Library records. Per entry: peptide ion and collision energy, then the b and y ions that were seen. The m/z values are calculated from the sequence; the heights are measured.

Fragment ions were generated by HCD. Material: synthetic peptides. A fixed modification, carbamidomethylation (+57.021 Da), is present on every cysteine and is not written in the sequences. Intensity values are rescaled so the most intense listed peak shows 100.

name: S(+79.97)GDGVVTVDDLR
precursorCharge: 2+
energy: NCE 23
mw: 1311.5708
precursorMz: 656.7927
mz: [175.119, 288.203, 340.054, 397.076, 496.144, 518.257, 595.212, 617.325, 718.373, 817.441, 916.510, 973.531]
intensity: [6, 7, 5, 11, 26, 13, 9, 15, 66, 100, 5, 15]
ion: ["y(1)", "y(2)", "b(3)", "b(4)", "b(5)", "y(4)", "b(6)", "y(5)", "y(6)", "y(7)", "y(8)", "y(9)"]

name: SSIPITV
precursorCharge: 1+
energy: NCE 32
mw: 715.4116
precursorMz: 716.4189
mz: [219.134, 288.155, 332.218, 385.208, 429.271, 542.355, 599.340]
intensity: [45, 5, 7, 14, 100, 5, 6]
ion: ["y(2)", "b(3)", "y(3)", "b(4)", "y(4)", "y(5)", "b(6)"]

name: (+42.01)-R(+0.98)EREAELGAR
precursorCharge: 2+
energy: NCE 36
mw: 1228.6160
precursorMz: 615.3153
mz: [175.119, 200.103, 303.178, 416.262, 451.246, 485.247, 515.767, 545.304, 616.341, 685.326, 745.384, 814.369, 901.485, 927.453, 984.474, 1030.528, 1055.512]
intensity: [100, 19, 46, 79, 51, 5, 16, 23, 96, 4, 49, 41, 4, 7, 35, 6, 14]
ion: ["y(1)", "b(1)", "y(3)", "y(4)", "y(8)^2", "b(3)", "y(9)^2", "y(5)", "y(6)", "b(5)", "y(7)", "b(6)", "y(8)", "b(7)", "b(8)", "y(9)", "b(9)"]

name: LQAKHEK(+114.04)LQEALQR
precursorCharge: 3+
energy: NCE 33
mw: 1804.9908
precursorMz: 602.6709
mz: [175.119, 242.150, 303.178, 313.187, 416.262, 429.246, 475.264, 487.299, 531.806, 550.315, 595.836, 614.836, 616.341, 660.357, 683.365, 695.875, 707.383, 744.400, 747.413, 782.931, 846.961, 857.484, 949.521, 1062.605, 1099.622, 1228.664, 1365.723]
intensity: [15, 40, 14, 7, 17, 3, 18, 47, 13, 6, 8, 3, 70, 6, 64, 6, 11, 77, 22, 100, 20, 45, 11, 4, 17, 17, 5]
ion: ["y(1)", "b(2)", "y(2)", "b(3)", "y(3)", "y(7)^2", "b(7)^2", "y(4)", "b(8)^2", "y(8)^2", "b(9)^2", "y(9)^2", "y(5)", "b(10)^2", "y(10)^2", "b(11)^2", "b(6)", "y(6)", "y(11)^2", "y(12)^2", "y(13)^2", "y(7)", "b(7)", "b(8)", "y(8)", "y(9)", "y(10)"]

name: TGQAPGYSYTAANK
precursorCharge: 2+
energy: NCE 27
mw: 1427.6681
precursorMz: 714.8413
mz: [159.076, 261.156, 287.135, 332.193, 358.172, 403.230, 455.225, 504.278, 536.259, 571.777, 635.807, 667.341, 675.310, 754.373, 917.436, 925.405, 974.458, 1071.510, 1142.548]
intensity: [4, 3, 48, 2, 39, 3, 2, 3, 21, 8, 1, 3, 2, 8, 3, 2, 6, 100, 16]
ion: ["b(2)", "y(2)", "b(3)", "y(3)", "b(4)", "y(4)", "b(5)", "y(5)", "y(10)^2", "y(11)^2", "y(12)^2", "y(6)", "b(7)", "y(7)", "y(8)", "b(9)", "y(9)", "y(10)", "y(11)"]

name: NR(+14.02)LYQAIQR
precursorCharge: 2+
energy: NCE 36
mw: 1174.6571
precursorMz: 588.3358
mz: [175.119, 281.161, 285.167, 303.178, 345.190, 380.709, 398.251, 416.262, 487.299, 561.314, 615.357, 689.373, 760.410, 778.421, 873.494, 891.505, 1001.553]
intensity: [92, 3, 14, 11, 19, 11, 7, 13, 24, 13, 28, 31, 74, 90, 53, 100, 30]
ion: ["y(1)", "b(4)^2", "b(2)", "y(2)", "b(5)^2", "b(6)^2", "b(3)", "y(3)", "y(4)", "b(4)", "y(5)", "b(5)", "b(6)", "y(6)", "b(7)", "y(7)", "b(8)"]

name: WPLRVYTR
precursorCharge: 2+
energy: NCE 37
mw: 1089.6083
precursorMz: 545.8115
mz: [175.119, 276.167, 284.139, 347.703, 397.223, 404.245, 439.230, 452.772, 538.298, 553.325, 652.393, 815.456, 904.536, 916.504]
intensity: [100, 9, 4, 6, 4, 5, 16, 78, 40, 20, 12, 8, 7, 17]
ion: ["y(1)", "y(2)", "b(2)", "y(5)^2", "b(3)", "y(6)^2", "y(3)", "y(7)^2", "y(4)", "b(4)", "b(5)", "b(6)", "y(7)", "b(7)"]

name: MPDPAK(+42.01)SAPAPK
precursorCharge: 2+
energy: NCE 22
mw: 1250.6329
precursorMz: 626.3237
mz: [147.113, 229.101, 244.166, 344.127, 412.255, 454.764, 483.293, 512.277, 553.271, 560.803, 570.325, 682.323, 740.430, 769.355, 811.467, 840.392, 908.520, 1008.482, 1023.547, 1120.600]
intensity: [2, 12, 30, 41, 13, 40, 4, 39, 2, 100, 17, 12, 8, 5, 3, 9, 59, 25, 27, 16]
ion: ["y(1)", "b(2)", "y(2)", "b(3)", "y(4)", "y(9)^2", "y(5)", "y(10)^2", "b(11)^2", "y(11)^2", "y(6)", "b(6)", "y(7)", "b(7)", "y(8)", "b(8)", "y(9)", "b(10)", "y(10)", "y(11)"]

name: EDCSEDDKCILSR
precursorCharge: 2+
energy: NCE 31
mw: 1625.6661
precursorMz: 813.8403
mz: [175.119, 262.151, 375.235, 405.107, 446.239, 488.319, 492.139, 503.753, 568.274, 611.790, 648.350, 691.806, 749.319, 776.445, 891.472, 1006.499, 1135.541, 1222.573]
intensity: [19, 29, 43, 20, 3, 20, 10, 4, 11, 20, 38, 100, 30, 35, 39, 44, 23, 30]
ion: ["y(1)", "y(2)", "y(3)", "b(3)", "y(7)^2", "y(4)", "b(4)", "y(8)^2", "y(9)^2", "y(10)^2", "y(5)", "y(11)^2", "y(12)^2", "y(6)", "y(7)", "y(8)", "y(9)", "y(10)"]

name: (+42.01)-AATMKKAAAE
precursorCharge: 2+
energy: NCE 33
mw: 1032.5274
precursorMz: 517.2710
mz: [148.060, 185.092, 219.098, 286.140, 290.135, 309.184, 361.172, 372.707, 374.705, 408.226, 417.180, 425.229, 443.744, 460.747, 489.267, 617.362, 673.370, 744.407, 748.402, 815.444, 849.450, 886.482, 920.487]
intensity: [100, 87, 81, 73, 6, 2, 5, 4, 25, 7, 6, 81, 9, 76, 54, 79, 10, 19, 55, 21, 32, 8, 12]
ion: ["y(1)", "b(2)", "y(2)", "b(3)", "y(3)", "y(6)^2", "y(4)", "b(7)^2", "y(7)^2", "b(8)^2", "b(4)", "y(8)^2", "b(9)^2", "y(9)^2", "y(5)", "y(6)", "b(6)", "b(7)", "y(7)", "b(8)", "y(8)", "b(9)", "y(9)"]

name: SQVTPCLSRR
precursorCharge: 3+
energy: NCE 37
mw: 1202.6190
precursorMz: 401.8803
mz: [175.119, 216.098, 266.172, 346.187, 394.713, 418.252, 445.237, 494.771, 531.336, 691.367, 788.420]
intensity: [54, 33, 3, 10, 100, 6, 28, 18, 6, 7, 9]
ion: ["y(1)", "b(2)", "y(4)^2", "y(5)^2", "y(6)^2", "y(3)", "y(7)^2", "y(8)^2", "y(4)", "y(5)", "y(6)"]